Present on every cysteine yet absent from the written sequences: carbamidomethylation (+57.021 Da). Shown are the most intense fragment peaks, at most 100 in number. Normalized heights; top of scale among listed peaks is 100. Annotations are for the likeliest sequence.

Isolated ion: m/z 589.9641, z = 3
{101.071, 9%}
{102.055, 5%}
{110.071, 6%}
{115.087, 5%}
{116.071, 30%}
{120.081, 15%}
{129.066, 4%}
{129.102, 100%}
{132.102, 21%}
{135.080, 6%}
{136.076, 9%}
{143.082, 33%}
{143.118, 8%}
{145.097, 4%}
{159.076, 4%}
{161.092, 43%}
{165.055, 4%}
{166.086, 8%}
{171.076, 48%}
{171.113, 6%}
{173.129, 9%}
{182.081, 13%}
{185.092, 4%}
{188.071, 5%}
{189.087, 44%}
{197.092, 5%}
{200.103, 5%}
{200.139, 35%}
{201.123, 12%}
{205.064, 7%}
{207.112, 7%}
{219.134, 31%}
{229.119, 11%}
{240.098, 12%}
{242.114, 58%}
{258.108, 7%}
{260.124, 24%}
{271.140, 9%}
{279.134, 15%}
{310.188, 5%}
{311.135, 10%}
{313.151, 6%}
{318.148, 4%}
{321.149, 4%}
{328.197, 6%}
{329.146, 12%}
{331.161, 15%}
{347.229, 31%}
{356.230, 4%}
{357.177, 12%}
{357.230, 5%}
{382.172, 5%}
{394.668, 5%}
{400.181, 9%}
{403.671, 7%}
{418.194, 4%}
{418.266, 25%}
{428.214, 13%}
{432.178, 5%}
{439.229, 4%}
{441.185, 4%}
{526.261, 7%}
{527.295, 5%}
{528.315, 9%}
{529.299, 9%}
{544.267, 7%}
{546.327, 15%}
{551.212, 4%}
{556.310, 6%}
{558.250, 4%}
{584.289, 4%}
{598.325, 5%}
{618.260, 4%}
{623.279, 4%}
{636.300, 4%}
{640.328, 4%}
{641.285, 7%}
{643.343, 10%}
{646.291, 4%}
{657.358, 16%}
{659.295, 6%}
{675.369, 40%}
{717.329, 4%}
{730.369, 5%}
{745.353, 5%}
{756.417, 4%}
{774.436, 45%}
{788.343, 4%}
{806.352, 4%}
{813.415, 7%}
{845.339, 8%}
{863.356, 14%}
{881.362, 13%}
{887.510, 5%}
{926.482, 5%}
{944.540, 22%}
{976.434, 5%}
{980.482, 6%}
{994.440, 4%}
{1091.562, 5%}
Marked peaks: 132.102 y1 +L | 219.134 y2 +S | 347.229 y3 +K | 418.266 y4 +A | 546.327 y5 +Q | 675.369 y6 +E | 774.436 y7 +V | 944.540 y9 +GL | 189.087 b2 +ST | 260.124 b3 +A | 331.161 b4 +A | 418.194 b5 +S | 881.362 b10 | 201.123 y2-H2O | 528.315 y5-H2O | 529.299 y5-NH3 | 657.358 y6-H2O | 171.076 b2-H2O | 242.114 b3-H2O | 313.151 b4-H2O | 400.181 b5-H2O | 558.250 b7-H2O | 659.295 b8-H2O | 863.356 b10-H2O | 976.434 b11-H2O | 161.092 a2 | 584.289 p-NH3+++ | 115.087 int(AA-CO) | 143.082 int(AA) | 143.118 int(GL-CO) | 159.076 int(AS) | 171.113 int(GL) | 200.103 int(QA) | 200.139 int(AK) | 205.064 int(M(+15.99)G) | 229.119 int(VE) | 240.098 int(EQ-H2O) | 258.108 int(EQ) | 311.135 int(EQA-H2O) | 318.148 int(M(+15.99)GL) | 328.197 int(QAK) | 329.146 int(EQA) | 357.177 int(VEQ) | 428.214 int(VEQA) | 101.071 imm Q | 102.055 imm E
Possible identities:
1. STAASGTTM(+15.99)GLVEQAKSL, probability 99%
Modified residues: oxidation on M9; Monoisotopic mass: 1766.8720 Da; Error: -0.9 ppm; Intensity explained: 64%; Taxon: Homo sapiens; Precursor neutral mass: 1766.870 Da; Residues whose order the peaks leave open: S1-T2, G6-M9

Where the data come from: Sample source (organism): Homo sapiens. Recorded for this sample: material: prefrontal cortex, sarkosyl-insoluble filament extract; clinical group: FTLD-TDP type C; extract: sarkosyl-insoluble, chymotrypsin digest; fraction: 3. Digestion was done with chymotrypsin. MS/MS on Q Exactive Plus, fragmentation by HCD.